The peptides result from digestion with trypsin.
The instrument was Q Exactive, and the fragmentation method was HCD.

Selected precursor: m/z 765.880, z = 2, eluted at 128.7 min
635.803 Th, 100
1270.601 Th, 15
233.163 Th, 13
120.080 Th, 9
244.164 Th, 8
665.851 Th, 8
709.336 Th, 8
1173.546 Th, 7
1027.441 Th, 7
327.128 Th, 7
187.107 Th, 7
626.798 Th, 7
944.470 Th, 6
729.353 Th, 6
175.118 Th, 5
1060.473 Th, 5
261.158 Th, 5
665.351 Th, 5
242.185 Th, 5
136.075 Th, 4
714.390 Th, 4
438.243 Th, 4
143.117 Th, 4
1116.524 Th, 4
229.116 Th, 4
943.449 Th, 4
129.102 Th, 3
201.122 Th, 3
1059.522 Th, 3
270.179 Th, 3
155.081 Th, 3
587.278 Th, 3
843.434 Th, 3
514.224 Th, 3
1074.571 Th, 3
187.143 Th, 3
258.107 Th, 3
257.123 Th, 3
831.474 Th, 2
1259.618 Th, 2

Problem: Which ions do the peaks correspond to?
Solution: [(244.164, "y2 +PK"), (438.243, "y3 +H(cam)"), (714.390, "y5 +YL"), (843.434, "y6 +E"), (944.470, "y7 +T"), (1116.524, "y9 +GD"), (1173.546, "y10 +G"), (1270.601, "y11 +P"), (635.803, "y11(2+)"), (709.336, "y12(2+) +F"), (261.158, "b2 +IF"), (587.278, "b6"), (129.102, "y1-H2O"), (626.798, "y11-H2O(2+)"), (233.163, "a2"), (155.081, "int. PG"), (327.128, "int. PGGD"), (120.080, "imm F"), (136.075, "imm Y")]

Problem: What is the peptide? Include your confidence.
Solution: IFPGGDTEYLH(cam)PK
Conf.: 90%

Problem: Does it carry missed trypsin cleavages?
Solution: Count: 0.

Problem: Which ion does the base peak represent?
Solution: m/z 635.803 represents y11(2+), namely the last 11 residues (PGGDTEYLHPK), charge 2+.

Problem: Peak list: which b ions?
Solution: b2 and b6.

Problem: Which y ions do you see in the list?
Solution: y2, y3, y5, y6, y7, y9, y10, y11 and y12.